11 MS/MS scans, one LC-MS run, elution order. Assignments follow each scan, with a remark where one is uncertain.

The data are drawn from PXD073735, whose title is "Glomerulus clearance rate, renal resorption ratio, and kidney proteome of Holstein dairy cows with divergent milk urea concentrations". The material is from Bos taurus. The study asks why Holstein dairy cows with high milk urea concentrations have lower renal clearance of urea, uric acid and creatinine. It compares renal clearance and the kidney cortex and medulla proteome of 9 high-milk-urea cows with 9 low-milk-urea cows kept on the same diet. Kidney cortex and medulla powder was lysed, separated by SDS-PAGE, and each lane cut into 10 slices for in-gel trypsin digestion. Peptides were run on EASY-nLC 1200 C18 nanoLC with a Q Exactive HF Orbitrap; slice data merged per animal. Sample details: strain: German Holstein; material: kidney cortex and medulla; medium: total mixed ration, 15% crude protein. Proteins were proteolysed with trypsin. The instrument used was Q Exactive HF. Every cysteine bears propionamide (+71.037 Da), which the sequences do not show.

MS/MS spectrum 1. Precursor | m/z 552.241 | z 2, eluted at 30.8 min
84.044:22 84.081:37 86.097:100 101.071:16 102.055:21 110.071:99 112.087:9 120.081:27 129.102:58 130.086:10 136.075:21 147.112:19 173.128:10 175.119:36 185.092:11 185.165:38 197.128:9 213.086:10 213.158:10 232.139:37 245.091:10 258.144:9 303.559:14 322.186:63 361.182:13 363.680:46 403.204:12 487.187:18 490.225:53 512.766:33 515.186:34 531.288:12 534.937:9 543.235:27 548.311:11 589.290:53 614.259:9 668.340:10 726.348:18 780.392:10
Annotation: y1 +R at 175.119 | y2 +G at 232.139 | y3 +E at 361.182 | y4 +E at 490.225 | y5 +V at 589.290 | y6 +H at 726.348 | y6²⁺ at 363.680 | b4 at 515.186 | b5 +V at 614.259 | b2-H2O at 245.091 | prec-H2O²⁺ at 543.235 | imm(E-H2O) at 84.044 | imm(E) at 102.055 | imm(H) at 110.071 | imm(R-NH3) at 112.087 | imm(F) at 120.081
Peptide candidates:
- [Formyl]-FSDHVEEGR (fairly confident)
Bond coverage: 6 of 8
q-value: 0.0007

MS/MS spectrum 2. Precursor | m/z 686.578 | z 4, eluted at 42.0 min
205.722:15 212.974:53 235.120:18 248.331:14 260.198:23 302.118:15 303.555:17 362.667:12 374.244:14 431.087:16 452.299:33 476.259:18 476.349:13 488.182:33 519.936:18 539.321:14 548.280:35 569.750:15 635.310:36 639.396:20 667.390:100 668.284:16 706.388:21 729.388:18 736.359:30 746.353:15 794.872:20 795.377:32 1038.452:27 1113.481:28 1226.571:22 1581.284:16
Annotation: y5 at 548.280 | y6 +S at 635.310 | y7 +T at 736.359 | y10 +FDD at 1113.481 | y11 +L at 1226.571 | y13²⁺ +HQ at 746.353 | y14²⁺ +P at 794.872 | y19²⁺ at 1038.452 | b4 at 452.299 | b6 +SQ at 667.390 | a6 at 639.396 | int PH at 235.120 | int PGM[Oxidation] at 302.118 | int PHQL at 476.259 | int PGM[Oxidation]AD at 488.182 | y14²⁺ 13C at 795.377
Peptide candidates:
- RVPVSQPGM[Oxidation]ADPHQLFDDTSSAQSR at M+1 (leaning)
- RVPVSQP[Oxidation]GMADPHQLFDDTSSAQSR at M+1 (doubtful)

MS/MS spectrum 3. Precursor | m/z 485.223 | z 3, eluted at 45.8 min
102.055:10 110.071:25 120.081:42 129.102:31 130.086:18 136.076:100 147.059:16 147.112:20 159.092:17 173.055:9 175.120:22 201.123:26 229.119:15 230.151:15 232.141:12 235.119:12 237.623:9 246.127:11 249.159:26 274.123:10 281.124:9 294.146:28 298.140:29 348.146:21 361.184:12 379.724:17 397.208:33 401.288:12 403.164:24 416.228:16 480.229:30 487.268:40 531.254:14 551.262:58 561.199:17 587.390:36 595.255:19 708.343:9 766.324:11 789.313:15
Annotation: y1 +K at 147.112 | y2 +M[Oxidation] at 294.146 | y3 +W at 480.229 | y4 +A at 551.262 | b2 +VE at 229.119 | b3 +C at 403.164 | b7 at 789.313 | y1-H2O at 129.102 | y1-NH3 at 130.086 | y2-CH4SO at 230.151 | y3-CH4SO at 416.228 | y4-CH4SO at 487.268 | a2 at 201.123 | imm(E) at 102.055 | imm(W) at 159.092
Peptide candidates:
- VECVGDDIAWM[Oxidation]K at M+1 (confident)
Bond coverage: 7 of 11
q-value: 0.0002

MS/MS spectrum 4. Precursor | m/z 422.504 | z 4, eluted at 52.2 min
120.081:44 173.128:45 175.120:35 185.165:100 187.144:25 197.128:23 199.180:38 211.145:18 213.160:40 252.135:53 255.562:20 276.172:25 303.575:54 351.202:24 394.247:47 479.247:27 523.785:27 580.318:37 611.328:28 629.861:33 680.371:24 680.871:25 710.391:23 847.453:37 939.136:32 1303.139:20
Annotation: y1 +R at 175.120 | y5 at 611.328 | y6 +V at 710.391 | y7 +H at 847.453 | y9²⁺ +AQ at 523.785 | y10²⁺ +L at 580.318 | y11²⁺ +V at 629.861 | y12²⁺ +T at 680.371 | b2 +VL at 213.160 | y8-H2O²⁺ at 479.247 | a2 at 185.165 | y12²⁺ 13C at 680.871
Peptide candidates:
- VLLTVLAQHVHEVAR at M+2 (confident)
Bond coverage: 9 of 14
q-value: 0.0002

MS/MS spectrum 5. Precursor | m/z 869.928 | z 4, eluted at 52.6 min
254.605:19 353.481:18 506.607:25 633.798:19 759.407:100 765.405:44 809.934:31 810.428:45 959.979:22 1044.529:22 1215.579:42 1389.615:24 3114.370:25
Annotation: y7 at 765.405 | y14²⁺ at 759.407 | y14³⁺ at 506.607 | y15²⁺ +T at 809.934 | y17²⁺ +NW at 959.979 | b11 at 1215.579 | b12 +C at 1389.615 | y15²⁺ 13C at 810.428
Peptide candidates:
- AFQFVEAHGEVCPANWTPESPTIKPHPTASR at M+1 (tentative)
- AFQFVEAHGEVCPAN[Deamidated]WTPESPTIKPHPTASR (doubtful)

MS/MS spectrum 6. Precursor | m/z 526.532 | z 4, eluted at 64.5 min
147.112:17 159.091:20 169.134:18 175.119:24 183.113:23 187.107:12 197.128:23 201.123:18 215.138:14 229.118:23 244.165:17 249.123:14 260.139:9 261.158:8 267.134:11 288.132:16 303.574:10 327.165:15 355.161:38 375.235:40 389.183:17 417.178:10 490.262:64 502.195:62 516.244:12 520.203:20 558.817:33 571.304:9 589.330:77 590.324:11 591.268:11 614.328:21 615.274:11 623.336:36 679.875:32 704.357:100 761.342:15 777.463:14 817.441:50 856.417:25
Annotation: y1 +K at 147.112 | y10²⁺ at 558.817 | y11²⁺ +E at 623.336 | y12²⁺ +L at 679.875 | b2 +EV at 229.118 | b4 +TW at 516.244 | y11-H2O²⁺ at 614.328 | a2 at 201.123 | int TWE at 417.178 | imm(W) at 159.091
Peptide candidates:
- EVTWEVLEGDVEKEALKK at M+1 (fairly confident)
Bond coverage: 6 of 17
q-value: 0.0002

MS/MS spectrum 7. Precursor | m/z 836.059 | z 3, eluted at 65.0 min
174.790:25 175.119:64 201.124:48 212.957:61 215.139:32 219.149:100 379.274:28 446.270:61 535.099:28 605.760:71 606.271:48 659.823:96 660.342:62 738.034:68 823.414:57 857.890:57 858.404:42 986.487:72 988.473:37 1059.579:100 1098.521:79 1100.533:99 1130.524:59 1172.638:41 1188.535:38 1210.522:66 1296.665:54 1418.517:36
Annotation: y1 +R at 175.119 | y4 +TAV at 446.270 | y7 +YVD at 823.414 | y8 +Y at 986.487 | y9 +N at 1100.533 | y11 +PV at 1296.665 | y15²⁺ at 857.890 | y20²⁺ at 1130.524 | b11 at 1210.522 | b11²⁺ at 605.760 | y20-CH4SO²⁺ at 1098.521 | a2 at 219.149
Peptide candidates:
- FVDGLM[Oxidation]IHSGDPVNYYVDTAVR and a sodium ion in place of a proton (+21.982 Da), position not fixed by the fragments (tentative)

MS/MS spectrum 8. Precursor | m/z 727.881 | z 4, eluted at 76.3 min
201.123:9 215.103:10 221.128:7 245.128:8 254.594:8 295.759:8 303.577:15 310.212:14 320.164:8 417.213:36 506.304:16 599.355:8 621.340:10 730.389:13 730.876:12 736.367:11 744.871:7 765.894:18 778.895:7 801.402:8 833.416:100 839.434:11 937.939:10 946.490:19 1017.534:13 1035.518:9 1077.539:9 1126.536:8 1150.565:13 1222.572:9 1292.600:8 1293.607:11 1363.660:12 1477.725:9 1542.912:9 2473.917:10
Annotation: y4 at 506.304 | y5 +D at 621.340 | y6 +D at 736.367 | y7 +P at 833.416 | y7²⁺ at 417.213 | y8 +L at 946.490 | y9 +A at 1017.534 | b6 at 599.355 | int VD at 215.103 | int FP at 245.128 | int PVL at 310.212
Peptide candidates:
- AAFPVLPNVRPGAVDEDAAALPDDIAFR at M+1 (fairly confident)
Bond coverage: 7 of 27
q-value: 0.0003

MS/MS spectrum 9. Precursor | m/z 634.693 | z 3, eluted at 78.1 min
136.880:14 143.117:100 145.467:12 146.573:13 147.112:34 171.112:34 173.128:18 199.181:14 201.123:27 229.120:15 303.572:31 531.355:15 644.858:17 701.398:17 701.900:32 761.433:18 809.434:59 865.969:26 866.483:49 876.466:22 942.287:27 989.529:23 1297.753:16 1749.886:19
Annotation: y1 +K at 147.112 | y5 at 531.355 | y7 +TE at 761.433 | y8 +D at 876.466 | y12²⁺ at 644.858 | y13²⁺ +I at 701.398 | y15²⁺ +SE at 809.434 | y16²⁺ +I at 865.969 | b2 +GI at 171.112 | y4-NH3²⁺ at 201.123 | a2 at 143.117 | int ID at 229.120 | y13²⁺ 13C at 701.900
Peptide candidates:
- GIISEIGNKIDTEIASLK at M+1 (fairly confident)
Bond coverage: 8 of 17
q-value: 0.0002

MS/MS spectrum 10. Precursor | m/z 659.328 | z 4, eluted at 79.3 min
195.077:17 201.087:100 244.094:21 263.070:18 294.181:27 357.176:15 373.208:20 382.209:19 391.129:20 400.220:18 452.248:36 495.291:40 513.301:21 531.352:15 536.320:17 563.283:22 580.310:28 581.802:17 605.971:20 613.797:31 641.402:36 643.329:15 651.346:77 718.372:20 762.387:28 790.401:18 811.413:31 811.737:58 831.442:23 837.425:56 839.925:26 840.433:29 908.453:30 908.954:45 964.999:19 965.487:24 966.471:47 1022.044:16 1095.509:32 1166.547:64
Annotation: y2 +FK at 294.181 | y4 +GT at 452.248 | y5 +Q at 580.310 | y6 +A at 651.346 | y7 +W at 837.425 | y8 +E at 966.471 | y9 +E at 1095.509 | y10 +A at 1166.547 | y14²⁺ at 811.413 | y15²⁺ +G at 839.925 | y16²⁺ +H at 908.453 | y16³⁺ at 605.971 | y17²⁺ +L at 964.999 | y20³⁺ +DQI at 762.387 | b2 +AE at 201.087 | y5-NH3 at 563.283 | int DQ at 244.094 | int M[Oxidation]D at 263.070 | int DQI at 357.176 | int M[Oxidation]DQ at 391.129 | y15²⁺ 13C at 840.433 | y16²⁺ 13C at 908.954
Peptide candidates:
- AEM[Oxidation]DQILHGLDKVAEEWAQGTFK at M+2 (confident)
Bond coverage: 14 of 22
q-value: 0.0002

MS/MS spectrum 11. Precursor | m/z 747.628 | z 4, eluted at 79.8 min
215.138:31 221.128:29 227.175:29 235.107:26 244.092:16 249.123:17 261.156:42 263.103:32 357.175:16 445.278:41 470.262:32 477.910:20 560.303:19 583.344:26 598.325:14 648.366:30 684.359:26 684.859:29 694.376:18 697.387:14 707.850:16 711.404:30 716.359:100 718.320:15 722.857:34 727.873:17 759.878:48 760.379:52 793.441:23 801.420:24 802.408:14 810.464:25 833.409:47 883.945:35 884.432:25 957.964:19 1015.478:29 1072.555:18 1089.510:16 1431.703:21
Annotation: y2 +NK at 261.156 | y4 +AL at 445.278 | y5 +D at 560.303 | y12 at 1431.703 | y12²⁺ at 716.359 | y12³⁺ at 477.910 | y13²⁺ +S at 759.878 | y14²⁺ +F at 833.409 | y15²⁺ +T at 883.945 | b2 +IL at 227.175 | b4 +EN at 470.262 | b5 +I at 583.344 | b6 +Q at 711.404 | b7 +V at 810.464 | b9 +FD at 1072.555 | y12-CH4SO²⁺ at 684.359 | y12-NH3²⁺ at 707.850 | y13-CH4SO²⁺ at 727.873 | b6-NH3 at 694.376 | b7-NH3 at 793.441 | int FT-CO at 221.128 | int FS at 235.107 | int EN at 244.092 | int FT at 249.123 | int FD at 263.103 | int LEN at 357.175 | y12-CH4SO²⁺ 13C at 684.859 | y13²⁺ 13C at 760.379
Peptide candidates:
- ILENIQVFDFTFSPEEM[Oxidation]KQLDALNK at M+2 (confident)
Bond coverage: 13 of 24
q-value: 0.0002